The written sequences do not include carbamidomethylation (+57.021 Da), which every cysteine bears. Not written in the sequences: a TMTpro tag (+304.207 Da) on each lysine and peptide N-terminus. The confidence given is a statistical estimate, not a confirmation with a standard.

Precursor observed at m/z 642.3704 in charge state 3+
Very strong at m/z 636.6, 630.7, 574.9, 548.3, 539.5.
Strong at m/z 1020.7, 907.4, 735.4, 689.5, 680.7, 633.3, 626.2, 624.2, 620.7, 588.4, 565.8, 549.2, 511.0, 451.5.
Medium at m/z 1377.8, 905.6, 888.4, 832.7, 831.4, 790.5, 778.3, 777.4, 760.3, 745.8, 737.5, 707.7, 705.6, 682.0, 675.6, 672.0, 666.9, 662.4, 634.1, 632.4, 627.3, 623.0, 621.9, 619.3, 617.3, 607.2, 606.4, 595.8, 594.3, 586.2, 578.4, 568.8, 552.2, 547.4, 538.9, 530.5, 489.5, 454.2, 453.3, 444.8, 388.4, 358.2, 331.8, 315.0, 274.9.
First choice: LAVFGDLGADNPK (confidence 0.99)
Mods: only the fixed ones; Calculated monoisotopic mass: 1924.0915 Da; Error: -1.1 ppm; Matched intensity: 67%; Bonds covered: 10 of 12; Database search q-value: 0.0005
Fragment ions:
m/z 274.9: y2++
m/z 331.8: y3++
m/z 451.5: y1
m/z 453.3: y6++
m/z 489.5: b2
m/z 511.0: b7++
m/z 539.5: b8++
m/z 548.3: y2
m/z 549.2: y2 isotope
m/z 565.8: b9-H2O++
m/z 574.9: b9++
m/z 588.4: b3
m/z 595.8: y9++
m/z 632.4: b10++
m/z 636.6: prec-H2O+++
m/z 662.4: y3
m/z 680.7: b11-H2O++
m/z 689.5: b11++
m/z 735.4: b4
m/z 760.3: y4-NH3
m/z 777.4: y4
m/z 778.3: y4 isotope
m/z 831.4: y5-NH3
m/z 888.4: y6-NH3
m/z 905.6: y6
m/z 907.4: b6
m/z 1020.7: b7
m/z 1377.8: b11

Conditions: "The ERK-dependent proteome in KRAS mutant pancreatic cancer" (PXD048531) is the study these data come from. Origin (species): Homo sapiens. Conditions of this sample: material: cultured cells; health: pancreatic ductal adenocarcinoma (KRAS mutant); extract: total peptides (global proteome); multiplexed conditions: SCH772984 1 uM vs vehicle (DMSO), 1 h and 24 h; fraction: 15. Proteins were subjected to digestion with trypsin. MS instrument: Orbitrap Fusion Lumos | fragmentation: CID. Fragment masses are of low resolution, good to about 0.5 m/z.